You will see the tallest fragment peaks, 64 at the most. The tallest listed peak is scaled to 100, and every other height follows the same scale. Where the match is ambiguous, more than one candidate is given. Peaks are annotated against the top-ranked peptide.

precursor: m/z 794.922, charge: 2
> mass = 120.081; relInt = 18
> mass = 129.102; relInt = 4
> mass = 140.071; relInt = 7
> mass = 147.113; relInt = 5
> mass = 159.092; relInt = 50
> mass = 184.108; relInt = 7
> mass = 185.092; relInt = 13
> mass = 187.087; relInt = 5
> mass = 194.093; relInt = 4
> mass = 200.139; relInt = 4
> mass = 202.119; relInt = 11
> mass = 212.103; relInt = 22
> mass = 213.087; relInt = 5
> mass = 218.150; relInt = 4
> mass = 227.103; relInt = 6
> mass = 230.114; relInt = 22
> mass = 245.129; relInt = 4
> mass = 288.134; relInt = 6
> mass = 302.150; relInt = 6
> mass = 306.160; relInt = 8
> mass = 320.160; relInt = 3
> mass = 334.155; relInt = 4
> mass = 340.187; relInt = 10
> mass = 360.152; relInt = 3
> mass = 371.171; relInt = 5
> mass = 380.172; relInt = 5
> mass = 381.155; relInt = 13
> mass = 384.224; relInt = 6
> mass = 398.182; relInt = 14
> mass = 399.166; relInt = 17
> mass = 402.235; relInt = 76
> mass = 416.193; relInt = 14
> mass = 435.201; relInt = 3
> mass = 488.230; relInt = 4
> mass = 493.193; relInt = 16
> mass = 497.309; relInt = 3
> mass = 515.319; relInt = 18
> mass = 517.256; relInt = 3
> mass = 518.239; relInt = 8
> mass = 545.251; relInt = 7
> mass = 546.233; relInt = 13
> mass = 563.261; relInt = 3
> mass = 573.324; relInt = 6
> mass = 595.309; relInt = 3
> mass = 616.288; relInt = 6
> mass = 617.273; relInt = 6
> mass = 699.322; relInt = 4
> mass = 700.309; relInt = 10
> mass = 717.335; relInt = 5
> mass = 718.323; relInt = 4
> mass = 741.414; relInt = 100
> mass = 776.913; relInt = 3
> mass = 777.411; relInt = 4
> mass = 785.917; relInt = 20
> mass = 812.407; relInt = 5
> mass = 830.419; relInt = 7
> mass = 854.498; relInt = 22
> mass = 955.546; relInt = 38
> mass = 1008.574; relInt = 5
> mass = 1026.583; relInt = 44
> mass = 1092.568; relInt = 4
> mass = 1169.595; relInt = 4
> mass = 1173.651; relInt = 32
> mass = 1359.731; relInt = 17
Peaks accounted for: 147.113 is y1; 218.150 is y2; 402.235 is y4; 515.319 is y5; 741.414 is y7; 854.498 is y8; 955.546 is y9; 1026.583 is y10; 1173.651 is y11; 1359.731 is y12; 230.114 is b2; 416.193 is b3; 563.261 is b4; 129.102 is y1-H2O; 200.139 is y2-H2O; 384.224 is y4-H2O; 497.309 is y5-H2O; 1008.574 is y10-H2O; 212.103 is b2-H2O; 213.087 is b2-NH3; 398.182 is b3-H2O; 399.166 is b3-NH3; 545.251 is b4-H2O; 546.233 is b4-NH3; 616.288 is b5-H2O; 617.273 is b5-NH3; 717.335 is b6-H2O; 718.323 is b6-NH3; 830.419 is b7-H2O; 1169.595 is b10-H2O; 202.119 is a2; 785.917 is precursor-H2O++; 185.092 is int(PS); 227.103 is int(PE); 288.134 is int(TW); 302.150 is int(FAT-H2O); 306.160 is int(WF-CO); 320.160 is int(FAT); 334.155 is int(WF); 340.187 is int(LPE); 435.201 is int(TWF); 595.309 is int(PELPSA); 120.081 is imm. F; 159.092 is imm. W
Peptide candidates:
1. QTWFATLPELPSAK: 0.99
Modified residues: none; Chemical formula: C75H113N17O21; Monoisotopic mass: 1587.8297 Da; Intensity explained: 85%; Bonds covered: 10 of 13; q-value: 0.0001; Source protein: Aspartyl/glutamyl-tRNA(Asn/Gln) amidotransferase subunit B (gatB, P74215); Location: 306-319; Taxon: Synechocystis sp.

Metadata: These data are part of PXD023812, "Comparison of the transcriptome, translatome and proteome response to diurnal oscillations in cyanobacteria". Material from Synechocystis sp. PCC 6803 substr. GT-I was analysed. Bead-beating lysis in 8 M urea/TEAB, DTT/CAA reduction-alkylation, Lys-C then trypsin digestion, C18 Sep-Pak cleanup; nanoLC on 50 cm C18 column, 90 min gradient, Q Exactive HF data-dependent Top 8 acquisition. Experimental condition: strain: PCC 6803 substrain GT-I; material: cells; medium: BG-11; setting: turbidostat photobioreactor, artificial day-night light regime, 7% CO2. Peptides were produced with trypsin as the protease. Note that the data were acquired on Q Exactive HF with HCD fragmentation.